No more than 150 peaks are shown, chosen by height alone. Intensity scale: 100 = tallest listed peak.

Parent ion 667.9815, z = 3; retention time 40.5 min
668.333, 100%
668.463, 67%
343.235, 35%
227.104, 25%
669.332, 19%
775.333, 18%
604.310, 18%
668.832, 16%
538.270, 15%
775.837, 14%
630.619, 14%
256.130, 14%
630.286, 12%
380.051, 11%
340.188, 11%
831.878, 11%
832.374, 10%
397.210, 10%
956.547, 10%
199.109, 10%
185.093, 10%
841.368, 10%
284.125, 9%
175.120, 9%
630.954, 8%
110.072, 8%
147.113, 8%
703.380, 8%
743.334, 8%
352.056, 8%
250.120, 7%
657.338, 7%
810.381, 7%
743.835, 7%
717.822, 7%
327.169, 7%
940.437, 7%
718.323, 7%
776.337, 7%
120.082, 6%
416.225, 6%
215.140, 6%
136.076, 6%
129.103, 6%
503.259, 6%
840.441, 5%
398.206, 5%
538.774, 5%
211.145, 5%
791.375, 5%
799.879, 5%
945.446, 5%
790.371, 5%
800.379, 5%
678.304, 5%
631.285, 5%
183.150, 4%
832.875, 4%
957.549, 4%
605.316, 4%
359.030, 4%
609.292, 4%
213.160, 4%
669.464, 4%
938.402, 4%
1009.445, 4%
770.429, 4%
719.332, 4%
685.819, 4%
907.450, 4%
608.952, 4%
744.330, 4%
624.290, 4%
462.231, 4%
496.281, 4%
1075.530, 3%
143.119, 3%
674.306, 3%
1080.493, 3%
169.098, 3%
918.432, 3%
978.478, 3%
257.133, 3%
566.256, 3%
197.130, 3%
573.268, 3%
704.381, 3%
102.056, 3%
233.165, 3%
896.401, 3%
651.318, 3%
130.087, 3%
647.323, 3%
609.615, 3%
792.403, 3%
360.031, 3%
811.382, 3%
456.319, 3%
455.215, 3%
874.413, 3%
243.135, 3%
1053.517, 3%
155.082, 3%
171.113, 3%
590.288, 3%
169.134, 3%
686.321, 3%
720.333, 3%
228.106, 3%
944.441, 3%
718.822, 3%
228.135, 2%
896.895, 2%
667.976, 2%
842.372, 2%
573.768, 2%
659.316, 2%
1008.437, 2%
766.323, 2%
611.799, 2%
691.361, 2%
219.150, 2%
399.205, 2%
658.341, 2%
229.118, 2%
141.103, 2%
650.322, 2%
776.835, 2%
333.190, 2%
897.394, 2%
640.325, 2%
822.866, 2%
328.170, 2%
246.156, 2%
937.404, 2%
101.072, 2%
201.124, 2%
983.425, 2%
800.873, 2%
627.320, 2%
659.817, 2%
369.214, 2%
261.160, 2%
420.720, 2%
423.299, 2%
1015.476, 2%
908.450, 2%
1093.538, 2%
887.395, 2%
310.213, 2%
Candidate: IPEIN(+0.98)SSDM(+15.99)SAHVTSPSGR
Estimated probability: 0.99
Theoretical neutral mass: 2000.9109 Da
Precursor mass error: +5.9 ppm
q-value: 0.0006
Protein: Filamin-B (FLNB, O75369)
Protein's organism: Homo sapiens
Residues whose order the peaks leave open: S7-D8, M9-A11, P16-G18
Peaks accounted for: imm(E) (102.056) | imm(H) (110.072) | y1 (175.120) | a2 (183.150) | b2 (211.145) | b3 (340.188) | y4 (416.225) | y8^2 (420.720) | PEIN(+0.98) internal (455.215) | y5 (503.259) | y11^2 (573.268) | y11^2 iso1 (573.768) | y6 (604.310) | y6 iso1 (605.316) | y18^3 (630.286) | y18^3 iso1 (630.619) | y18^3 iso2 (630.954) | y18^3 iso3 (631.285) | prec^3 (667.976) | y13^2 (674.306) | y14-CH4SO^2 (685.819) | y14-CH4SO^2 iso1 (686.321) | y7 (703.380) | y7 iso1 (704.381) | y14^2 (717.822) | y14^2 iso1 (718.323) | y14^2 iso2 (718.822) | y15-CH4SO^2 (743.334) | y15-CH4SO^2 iso1 (743.835) | y15-CH4SO^2 iso2 (744.330) | y15-H2O^2 (766.323) | y15^2 (775.333) | y15^2 iso1 (775.837) | y15^2 iso2 (776.337) | y15^2 iso3 (776.835) | y16-CH4SO^2 (799.879) | y16-CH4SO^2 iso1 (800.379) | y16-H2O^2 (822.866) | y16^2 (831.878) | y16^2 iso1 (832.374) | y16^2 iso2 (832.875) | y8 (840.441) | y17-H2O^2 (887.395) | y17^2 (896.401) | y17^2 iso1 (896.895) | y17^2 iso2 (897.394)

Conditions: The origin of the sample is Homo sapiens. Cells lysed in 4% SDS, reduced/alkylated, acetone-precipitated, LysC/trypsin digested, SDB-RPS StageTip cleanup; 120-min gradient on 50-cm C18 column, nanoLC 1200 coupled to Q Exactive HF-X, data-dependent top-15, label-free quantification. Experimental condition: strain: U-2 OS; material: cells. The protein sample was treated with trypsin for digestion. Acquired with HCD fragmentation.